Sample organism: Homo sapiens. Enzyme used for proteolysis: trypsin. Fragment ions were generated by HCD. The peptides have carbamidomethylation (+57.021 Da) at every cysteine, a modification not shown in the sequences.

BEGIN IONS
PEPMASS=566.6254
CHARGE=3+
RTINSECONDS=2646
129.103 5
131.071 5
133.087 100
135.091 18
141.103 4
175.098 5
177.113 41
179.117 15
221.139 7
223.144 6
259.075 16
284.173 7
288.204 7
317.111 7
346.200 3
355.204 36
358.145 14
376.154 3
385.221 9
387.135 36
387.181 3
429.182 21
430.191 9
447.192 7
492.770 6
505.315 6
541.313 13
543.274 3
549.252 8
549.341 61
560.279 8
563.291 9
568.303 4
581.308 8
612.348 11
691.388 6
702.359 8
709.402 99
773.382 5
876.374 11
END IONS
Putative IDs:
  EM(ox)VALSDNIPAGVTHK (almost certain)
Modified residues: oxidation on M2; Molecular formula: C72H120N20O25S; Theoretical neutral mass: 1696.8454 Da; Share of listed intensity explained: 42%; Bond coverage: 9 of 15; Source protein: Sperm-associated microtubule inner protein 4 (SPMIP4, Q8N865); Protein positions: 376-391; Species: Homo sapiens; Residues whose order the peaks leave open: E1-V3, S6-N8, G12-V13, H15-K16
Identified fragments: 129.103 y1-18; 259.075 b2-18; 284.173 y2; 317.111 SDN internal; 346.200 y7-18^2+; 355.204 y7^2+; 358.145 b3-18; 376.154 b3; 385.221 y3; 429.182 b4-18; 447.192 b4; 541.313 y5; 560.279 b5; 612.348 y6; 691.388 y7-18; 709.402 y7; 876.374 b8